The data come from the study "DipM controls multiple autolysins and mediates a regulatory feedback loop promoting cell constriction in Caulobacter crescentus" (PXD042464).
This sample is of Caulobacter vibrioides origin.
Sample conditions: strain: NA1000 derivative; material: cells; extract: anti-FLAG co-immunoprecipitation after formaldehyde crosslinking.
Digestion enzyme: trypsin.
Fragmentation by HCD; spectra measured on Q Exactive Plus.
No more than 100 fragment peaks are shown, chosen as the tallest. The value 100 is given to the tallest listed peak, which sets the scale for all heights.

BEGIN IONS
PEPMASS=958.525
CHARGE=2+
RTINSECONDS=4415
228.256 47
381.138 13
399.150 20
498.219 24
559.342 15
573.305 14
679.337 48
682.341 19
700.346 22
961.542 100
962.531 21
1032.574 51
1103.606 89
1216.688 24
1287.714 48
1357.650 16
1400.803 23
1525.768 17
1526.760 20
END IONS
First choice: EGETVLAIAAPYAAAVLEK
Confidence: probable
Elemental formula: C87H142N20O28; Calculated mass: 1915.0302 Da; Explained intensity: 71%; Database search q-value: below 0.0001; From protein: Protein-L-isoaspartate O-methyltransferase (CCNA_01378, A0A0H3C774); Protein positions: 79-97; Protein's organism: Caulobacter vibrioides
Fragment annotation: b4-H2O (399.150) | b5-H2O (498.219) | y5 (559.342) | internal PYAAAV (573.305) | b7-H2O (682.341) | b7 (700.346) | y9 (961.542) | y10 (1032.574) | y11 (1103.606) | y12 (1216.688) | y13 (1287.714) | y14 (1400.803)